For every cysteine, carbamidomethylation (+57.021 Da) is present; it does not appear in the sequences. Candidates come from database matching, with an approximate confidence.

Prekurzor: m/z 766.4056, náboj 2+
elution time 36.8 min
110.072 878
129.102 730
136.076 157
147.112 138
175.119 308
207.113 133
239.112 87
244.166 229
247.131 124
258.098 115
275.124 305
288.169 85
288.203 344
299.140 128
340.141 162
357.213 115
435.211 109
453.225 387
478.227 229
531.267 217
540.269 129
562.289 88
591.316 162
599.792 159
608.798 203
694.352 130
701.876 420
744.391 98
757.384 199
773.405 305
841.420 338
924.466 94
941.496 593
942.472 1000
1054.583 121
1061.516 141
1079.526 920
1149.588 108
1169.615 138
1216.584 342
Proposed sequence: AYKDLPAPAETEVK
ID confidence: fairly high
Theoretical neutral mass: 1530.7930 Da | Mass error: +2.4 ppm | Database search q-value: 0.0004 | Source protein: UTP--glucose-1-phosphate uridylyltransferase (DPMN_088447, A0A9D4QXW2) | Protein's organism: Dreissena polymorpha
Labelled peaks: 129.102 [y1-H2O] | 136.076 [immonium Y] | 147.112 [y1] | 207.113 [a2] | 357.213 [y3-H2O] | 478.227 [b4] | 591.316 [b5] | 773.405 [y7] | 924.466 [y9-NH3] | 941.496 [y9] | 1054.583 [y10] | 1169.615 [y11]

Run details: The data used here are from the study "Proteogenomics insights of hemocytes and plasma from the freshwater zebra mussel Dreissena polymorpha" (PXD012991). Sample species: Dreissena polymorpha. The peptides come from proteins digested with trypsin. Data acquired on Q Exactive.